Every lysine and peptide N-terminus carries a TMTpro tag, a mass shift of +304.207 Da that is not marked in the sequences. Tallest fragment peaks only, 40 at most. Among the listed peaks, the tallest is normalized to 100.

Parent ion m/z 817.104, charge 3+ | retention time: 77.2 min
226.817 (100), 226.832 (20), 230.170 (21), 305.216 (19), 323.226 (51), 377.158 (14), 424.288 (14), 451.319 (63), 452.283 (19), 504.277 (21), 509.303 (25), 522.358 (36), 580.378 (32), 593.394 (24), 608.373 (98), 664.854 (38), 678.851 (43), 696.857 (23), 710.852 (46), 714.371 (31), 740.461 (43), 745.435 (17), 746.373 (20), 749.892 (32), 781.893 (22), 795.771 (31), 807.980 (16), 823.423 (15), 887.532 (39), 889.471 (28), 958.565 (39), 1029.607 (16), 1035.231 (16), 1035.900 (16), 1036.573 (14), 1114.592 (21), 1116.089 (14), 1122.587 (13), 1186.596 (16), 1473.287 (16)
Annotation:
608.373 → b3
451.319 → y1
710.852 → b11^2
740.461 → y4
887.532 → y5
958.565 → y6
522.358 → y2
580.378 → a3
795.771 → p-CH4SO^3
509.303 → b2
593.394 → y3
781.893 → b13^2
746.373 → b12^2
305.216 → cleaved tag
452.283 → b1
1029.607 → y7
1186.596 → b9
424.288 → a1
1122.587 → b9-CH4SO
Best match: FGVPM[Oxidation]GYGGPHAAFFAAK
Certainty: 99%
Modifications: oxidation on M5
Theoretical neutral mass: 2448.2910 Da
Matched intensity: 52%
Bond coverage: 11 of 17
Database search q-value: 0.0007
Precursor neutral mass: 2448.290 Da
Order not shown by the fragments: P4-G9, P10-H11

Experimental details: Digested with trypsin. The mass spectrometer used for acquisition was Orbitrap Fusion Lumos.